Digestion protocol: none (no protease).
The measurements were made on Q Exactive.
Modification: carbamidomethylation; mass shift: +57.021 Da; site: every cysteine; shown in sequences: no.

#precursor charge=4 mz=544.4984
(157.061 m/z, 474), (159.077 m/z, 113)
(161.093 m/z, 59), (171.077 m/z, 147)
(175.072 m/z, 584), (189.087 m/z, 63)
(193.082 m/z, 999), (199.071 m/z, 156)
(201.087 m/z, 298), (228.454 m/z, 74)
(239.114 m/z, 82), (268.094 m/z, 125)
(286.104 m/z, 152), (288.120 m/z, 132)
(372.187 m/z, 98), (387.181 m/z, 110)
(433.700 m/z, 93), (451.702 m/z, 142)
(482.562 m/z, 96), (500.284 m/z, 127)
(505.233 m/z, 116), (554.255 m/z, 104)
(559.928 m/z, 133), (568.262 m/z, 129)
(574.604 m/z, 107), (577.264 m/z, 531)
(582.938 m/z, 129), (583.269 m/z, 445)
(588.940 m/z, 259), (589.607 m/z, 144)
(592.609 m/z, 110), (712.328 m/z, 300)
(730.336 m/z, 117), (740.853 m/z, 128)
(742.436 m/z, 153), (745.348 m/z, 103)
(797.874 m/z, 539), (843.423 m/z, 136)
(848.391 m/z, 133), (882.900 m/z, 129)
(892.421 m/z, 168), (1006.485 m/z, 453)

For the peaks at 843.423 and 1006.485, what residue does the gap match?
For a gap of 163.062, the match is tyrosine (Y), with residue mass 163.063.

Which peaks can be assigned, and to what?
{"193.082": "y2 +SS", "451.702": "y17++++", "372.187": "b3 +KNE", "500.284": "b4 +K", "730.336": "b6 +DD", "843.423": "b7 +L", "1006.485": "b8 +Y", "740.853": "b13++", "797.874": "b14++ +N", "848.391": "b15++ +T", "175.072": "y2-H2O", "882.900": "b16-H2O++", "159.077": "int(SA)", "161.093": "int(TS-CO)", "171.077": "int(TS-H2O)", "189.087": "int(TS)", "201.087": "int(AE)", "288.120": "int(SAE)"}

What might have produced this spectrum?
KNEKDDLYKDSSGNTSAESS
Match confidence: 99%